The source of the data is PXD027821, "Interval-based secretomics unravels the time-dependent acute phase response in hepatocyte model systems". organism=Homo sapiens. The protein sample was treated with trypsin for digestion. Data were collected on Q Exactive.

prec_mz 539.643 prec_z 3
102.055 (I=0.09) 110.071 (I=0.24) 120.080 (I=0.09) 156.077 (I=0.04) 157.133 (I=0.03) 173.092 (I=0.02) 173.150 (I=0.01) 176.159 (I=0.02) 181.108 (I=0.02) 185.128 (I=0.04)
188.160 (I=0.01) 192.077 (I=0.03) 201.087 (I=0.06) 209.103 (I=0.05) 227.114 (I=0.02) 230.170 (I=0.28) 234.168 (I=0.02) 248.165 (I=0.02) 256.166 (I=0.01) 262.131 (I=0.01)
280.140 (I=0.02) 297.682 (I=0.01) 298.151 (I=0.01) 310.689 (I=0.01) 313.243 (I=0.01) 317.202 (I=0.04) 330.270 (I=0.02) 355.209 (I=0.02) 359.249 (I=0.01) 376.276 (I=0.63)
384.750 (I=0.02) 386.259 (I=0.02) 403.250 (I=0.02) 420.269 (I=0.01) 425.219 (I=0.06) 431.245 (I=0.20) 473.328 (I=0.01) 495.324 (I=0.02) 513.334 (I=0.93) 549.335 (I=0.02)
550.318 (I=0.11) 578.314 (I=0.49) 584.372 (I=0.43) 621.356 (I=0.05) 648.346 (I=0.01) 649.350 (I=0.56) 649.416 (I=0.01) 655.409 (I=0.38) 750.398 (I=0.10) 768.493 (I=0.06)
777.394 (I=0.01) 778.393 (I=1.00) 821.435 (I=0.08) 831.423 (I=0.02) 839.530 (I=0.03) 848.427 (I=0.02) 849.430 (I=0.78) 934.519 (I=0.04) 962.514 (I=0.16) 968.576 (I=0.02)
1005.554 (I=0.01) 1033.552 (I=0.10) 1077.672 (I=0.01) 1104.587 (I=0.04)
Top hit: [+229.1629]-SNFAEALAAHK[+229.1629] (0.99)
PTMs: a TMT 6/10/11-plex tag on the N-terminus and a TMT 6/10/11-plex tag on K11 | Elemental formula: C67[13C]8H119N17[15N]2O20 | Neutral mass: 1615.907 Da | Residues the ladder does not order: none
Identified fragments:
* 778.393 = b5
* 513.334 = y2
* 849.430 = b6
* 376.276 = y1
* 649.350 = b4
* 578.314 = b3
* 584.372 = y3
* 655.409 = y4
* 230.170 = whole tag
* 110.071 = imm. H
* 431.245 = b2
* 962.514 = b7
* 550.318 = a3
* 1033.552 = b8
* 750.398 = a5
* 102.055 = imm. E
* 120.080 = imm. F
* 821.435 = a6
* 768.493 = y5
* 201.087 = int AE
* 621.356 = a4
* 209.103 = int AH
* 1104.587 = b9
* 185.128 = int AL
* 317.202 = b1
* 934.519 = a7
* 157.133 = int AL-CO
* 839.530 = y6
* 181.108 = int AH-CO
* 495.324 = y2-H2O
* 280.140 = int AAH
* 384.750 = y5++
* 403.250 = a2
* 968.576 = y7
* 831.423 = b6-H2O
* 173.092 = int AE-CO
* 420.269 = y6++
* 256.166 = int ALA
* 359.249 = y1-NH3
* 1005.554 = a8